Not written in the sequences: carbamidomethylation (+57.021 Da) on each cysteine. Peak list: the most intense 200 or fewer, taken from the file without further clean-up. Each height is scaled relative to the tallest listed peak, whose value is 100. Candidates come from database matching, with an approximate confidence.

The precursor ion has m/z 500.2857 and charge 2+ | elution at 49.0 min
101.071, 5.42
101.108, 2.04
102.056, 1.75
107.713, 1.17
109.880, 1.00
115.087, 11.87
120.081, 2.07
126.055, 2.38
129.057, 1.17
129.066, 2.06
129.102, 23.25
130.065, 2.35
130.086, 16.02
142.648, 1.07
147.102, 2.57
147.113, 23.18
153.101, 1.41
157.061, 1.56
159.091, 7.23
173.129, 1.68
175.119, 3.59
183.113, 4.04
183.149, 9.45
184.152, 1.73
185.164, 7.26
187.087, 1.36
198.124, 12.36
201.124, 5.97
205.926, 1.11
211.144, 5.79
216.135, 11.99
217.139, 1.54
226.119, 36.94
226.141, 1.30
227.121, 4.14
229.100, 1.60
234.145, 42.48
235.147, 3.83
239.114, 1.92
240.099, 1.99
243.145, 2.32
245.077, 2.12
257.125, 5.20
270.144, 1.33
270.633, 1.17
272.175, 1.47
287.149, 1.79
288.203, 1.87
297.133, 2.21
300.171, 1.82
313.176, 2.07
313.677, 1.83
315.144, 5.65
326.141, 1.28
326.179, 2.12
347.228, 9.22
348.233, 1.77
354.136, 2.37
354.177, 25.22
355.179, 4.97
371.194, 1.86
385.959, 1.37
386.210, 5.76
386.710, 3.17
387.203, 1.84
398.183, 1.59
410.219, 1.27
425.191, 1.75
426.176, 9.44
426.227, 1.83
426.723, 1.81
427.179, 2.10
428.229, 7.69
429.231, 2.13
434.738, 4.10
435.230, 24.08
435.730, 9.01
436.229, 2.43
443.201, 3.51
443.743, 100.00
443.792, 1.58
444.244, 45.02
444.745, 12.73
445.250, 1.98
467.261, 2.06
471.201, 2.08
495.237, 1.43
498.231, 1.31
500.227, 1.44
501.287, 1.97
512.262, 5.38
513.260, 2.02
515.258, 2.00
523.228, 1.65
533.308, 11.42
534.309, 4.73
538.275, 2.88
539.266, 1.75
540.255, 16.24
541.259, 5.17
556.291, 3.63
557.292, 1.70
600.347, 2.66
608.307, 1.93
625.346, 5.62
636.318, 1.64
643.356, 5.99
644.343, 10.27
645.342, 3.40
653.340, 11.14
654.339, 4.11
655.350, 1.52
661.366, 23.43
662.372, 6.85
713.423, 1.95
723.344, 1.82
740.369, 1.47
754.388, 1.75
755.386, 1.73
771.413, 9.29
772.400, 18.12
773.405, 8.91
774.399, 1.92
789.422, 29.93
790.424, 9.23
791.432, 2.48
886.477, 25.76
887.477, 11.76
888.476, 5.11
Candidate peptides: {"IPQQWLSK": 0.99}
Modified residues: none; Calculated monoisotopic mass: 998.5549 Da; Matched intensity: 85%; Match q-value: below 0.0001; Precursor neutral mass: 998.557 Da; Order not shown by the fragments: none
Peak assignments: 101.071 is Imm-Q, 101.108 is Imm-K, 129.102 is y1-H2O, 130.086 is y1-NH3, 147.113 is y1, 159.091 is Imm-W, 173.129 is int. LS-CO, 183.113 is int. LS-H2O, 183.149 is a2, 184.152 is a2 13C, 198.124 is int. PQ-CO, 201.124 is int. LS, 211.144 is b2, 216.135 is y2-H2O, 217.139 is y2-H2O 13C, 226.119 is int. PQ, 227.121 is int. PQ 13C, 234.145 is y2, 235.147 is y2 13C, 257.125 is int. QQ, 272.175 is int. WL-CO, 287.149 is int. QW-CO, 300.171 is int. WL, 315.144 is int. QW, 347.228 is y3, 348.233 is y3 13C, 354.177 is int. PQQ, 355.179 is int. PQQ 13C, 386.210 is y6-H2O²⁺, 386.710 is y6-H2O²⁺ 13C, 387.203 is int. WLS, 428.229 is int. QWL, 429.231 is int. QWL 13C, 434.738 is y7-H2O²⁺, 435.230 is y7-NH3²⁺, 435.730 is y7-NH3²⁺ 13C, 436.229 is y7-NH3²⁺ 13C2, 443.201 is int. QQW, 443.743 is y7²⁺, 444.244 is y7²⁺ 13C, 444.745 is y7²⁺ 13C2, 445.250 is y7²⁺ 13C3, 467.261 is b4, 515.258 is int. QWLS, 533.308 is y4, 534.309 is y4 13C, 540.255 is int. PQQW, 541.259 is int. PQQW 13C, 556.291 is int. QQWL, 557.292 is int. QQWL 13C, 625.346 is a5, 636.318 is b5-NH3, 643.356 is y5-H2O, 644.343 is y5-NH3, 645.342 is y5-NH3 13C, 653.340 is b5, 654.339 is b5 13C, 661.366 is y5, 662.372 is y5 13C, 740.369 is int. PQQWLS, 771.413 is y6-H2O, 772.400 is y6-NH3, 773.405 is y6-NH3 13C, 789.422 is y6, 790.424 is y6 13C, 791.432 is y6 13C2, 886.477 is y7, 887.477 is y7 13C, 888.476 is y7 13C2

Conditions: Sample organism: Chlamydomonas reinhardtii. Cilia isolated by pH shock deciliation and sucrose gradient; RIPA lysis, acetone precipitation, reduction/alkylation, trypsin digestion in SDC; nano-LC C18 (EASY-nLC1200) on Q Exactive HF-X, DDA top 20 HCD; label-free quantification. Conditions of this sample: strain: 21gr (CC-1690, mt+); genotype: wild type; material: cilia. The protease here was trypsin. MS/MS fragmentation: HCD.